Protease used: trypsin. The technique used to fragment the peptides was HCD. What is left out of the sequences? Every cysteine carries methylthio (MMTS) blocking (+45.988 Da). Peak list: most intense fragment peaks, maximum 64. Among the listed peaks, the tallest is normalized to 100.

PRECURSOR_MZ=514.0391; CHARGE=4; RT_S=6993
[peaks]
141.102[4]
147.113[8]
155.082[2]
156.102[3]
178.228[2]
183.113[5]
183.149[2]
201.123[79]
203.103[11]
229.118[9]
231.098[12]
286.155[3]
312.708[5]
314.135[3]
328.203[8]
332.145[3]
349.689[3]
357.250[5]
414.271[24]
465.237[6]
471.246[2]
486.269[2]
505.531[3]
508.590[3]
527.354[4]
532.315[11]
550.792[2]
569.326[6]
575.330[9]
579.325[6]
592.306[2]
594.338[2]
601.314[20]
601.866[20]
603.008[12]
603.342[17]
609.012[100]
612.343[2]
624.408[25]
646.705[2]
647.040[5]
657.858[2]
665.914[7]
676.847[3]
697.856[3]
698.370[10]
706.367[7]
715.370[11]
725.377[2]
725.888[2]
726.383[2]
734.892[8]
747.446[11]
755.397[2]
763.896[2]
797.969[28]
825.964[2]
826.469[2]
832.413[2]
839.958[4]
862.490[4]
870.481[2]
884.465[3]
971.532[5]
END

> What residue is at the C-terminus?
Lysine, i.e. K.

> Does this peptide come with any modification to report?
No, none.

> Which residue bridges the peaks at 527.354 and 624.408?
With a residue mass of 97.053, proline (P) matches the gap of 97.054.

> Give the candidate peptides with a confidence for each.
{"DLTETYKPRPLDPLGPLK": "99%"}

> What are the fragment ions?
y16+++ (609.012) | a2 (201.123) | y14++ (797.969) | y6 (624.408) | y4 (414.271) | b10++ (601.314) | y11++ (601.866) | int(TE) (231.098) | b12++ (715.370) | y13++ (747.446) | int(TE-CO) (203.103) | y14+++ (532.315) | b2 (229.118) | y15+++ (575.330) | y1 (147.113) | y12++ (665.914) | b12-H2O++ (706.367) | int(PRPLD) (579.325) | y3 (357.250) | y17+++ 13C (647.040) | y6++ (312.708) | y15++ (862.490) | y5 (527.354) | int(TET) (332.145) | int(TET-H2O) (314.135) | int(GP) (155.082) | b10-H2O++ (592.306) | b13++ (763.896) | b11++ (657.858) | y17+++ (646.705)

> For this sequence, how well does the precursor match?
The computed m/z is 514.0387; the error is therefore +0.9 ppm.